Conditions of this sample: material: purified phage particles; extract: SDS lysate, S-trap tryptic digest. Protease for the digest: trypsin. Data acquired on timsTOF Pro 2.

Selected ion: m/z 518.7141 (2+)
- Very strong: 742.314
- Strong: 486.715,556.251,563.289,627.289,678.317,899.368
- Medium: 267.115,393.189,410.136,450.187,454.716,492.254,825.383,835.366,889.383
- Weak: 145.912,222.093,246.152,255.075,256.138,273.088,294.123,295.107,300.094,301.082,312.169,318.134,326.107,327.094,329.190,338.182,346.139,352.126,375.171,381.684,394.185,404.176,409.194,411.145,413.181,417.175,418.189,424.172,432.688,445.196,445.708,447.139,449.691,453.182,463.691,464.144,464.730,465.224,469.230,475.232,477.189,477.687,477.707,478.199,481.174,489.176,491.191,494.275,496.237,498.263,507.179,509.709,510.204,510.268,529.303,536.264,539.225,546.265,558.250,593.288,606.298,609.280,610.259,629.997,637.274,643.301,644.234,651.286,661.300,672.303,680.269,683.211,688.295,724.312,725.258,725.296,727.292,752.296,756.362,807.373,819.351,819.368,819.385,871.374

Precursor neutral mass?
In daltons, 1035.414, from (m/z − 1.00728) × 2.

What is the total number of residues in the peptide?
The peptide has 8 residues.

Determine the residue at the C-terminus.
Arginine, R.

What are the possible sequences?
{"M[Oxidation]FDAYM[Oxidation]AR": "99%"}

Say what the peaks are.
y(2) (246.152) | a(2) (267.115) | b(2) (295.107) | y(3)-CH4SO (329.190) | b(3)-CH4SO (346.139) | y(3) (393.189) | b(3) (410.136) | b(4)-CH4SO (417.175) | y(7)²⁺ (445.196) | b(4) (481.174) | prec-CH4SO²⁺ (486.715) | y(4)-CH4SO (492.254) | prec-H2O²⁺ (509.709) | prec-NH3²⁺ (510.204) | y(4)-NH3 (539.225) | y(4) (556.251) | y(5)-CH4SO (563.289) | y(5)-NH3 (610.259) | y(5) (627.289) | b(5) (644.234) | y(6)-CH4SO (678.317) | y(6)-H2O (724.312) | y(6)-NH3 (725.296) | y(6) (742.314) | y(7)-CH4SO (825.383) | y(7)-H2O (871.374) | y(7) (889.383)

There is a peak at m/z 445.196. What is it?
m/z 445.196 is y(7)²⁺: the last 7 residues (FDAYMAR), charge 2+.

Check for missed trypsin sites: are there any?
There are none.